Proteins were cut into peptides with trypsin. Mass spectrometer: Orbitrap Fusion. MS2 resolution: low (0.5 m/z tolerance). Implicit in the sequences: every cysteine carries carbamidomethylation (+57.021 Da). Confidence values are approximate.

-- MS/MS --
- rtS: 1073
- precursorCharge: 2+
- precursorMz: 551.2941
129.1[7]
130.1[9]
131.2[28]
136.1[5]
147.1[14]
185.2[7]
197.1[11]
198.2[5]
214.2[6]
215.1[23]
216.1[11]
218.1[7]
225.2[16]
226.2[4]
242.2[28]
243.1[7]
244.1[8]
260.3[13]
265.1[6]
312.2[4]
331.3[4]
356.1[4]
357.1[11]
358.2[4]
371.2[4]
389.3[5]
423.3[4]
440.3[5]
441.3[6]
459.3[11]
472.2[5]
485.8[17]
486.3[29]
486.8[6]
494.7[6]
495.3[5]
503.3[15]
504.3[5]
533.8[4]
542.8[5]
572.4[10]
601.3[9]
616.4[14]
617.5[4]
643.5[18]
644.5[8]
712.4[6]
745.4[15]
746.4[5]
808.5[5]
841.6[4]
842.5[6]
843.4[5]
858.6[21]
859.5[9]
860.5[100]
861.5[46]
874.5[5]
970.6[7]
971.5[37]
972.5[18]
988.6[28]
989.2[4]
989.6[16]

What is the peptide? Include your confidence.
1. IQDELNELK, probability 99%

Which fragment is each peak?
y1+ 147.1 | y2+ 260.3 | y3+ 389.3 | y4+ 503.3 | y5+ 616.4 | y6+ 745.4 | y7+ 860.5 | y8+ 988.6 | b2+ 242.2 | b3+ 357.1 | b4+ 486.3 | y1-H2O+ 129.1 | y1-NH3+ 130.1 | y3-H2O+ 371.2 | y8-H2O+ 970.6 | y8-NH3+ 971.5 | y8-H2O++ 485.8 | b2-NH3+ 225.2 | a2+ 214.2 | y4+ M+1 504.3 | y5+ M+1 617.5 | y6+ M+1 746.4 | y7+ M+1 861.5 | y8-NH3+ M+1 972.5

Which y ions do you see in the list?
y1, y2, y3, y4, y5, y6, y7 and y8.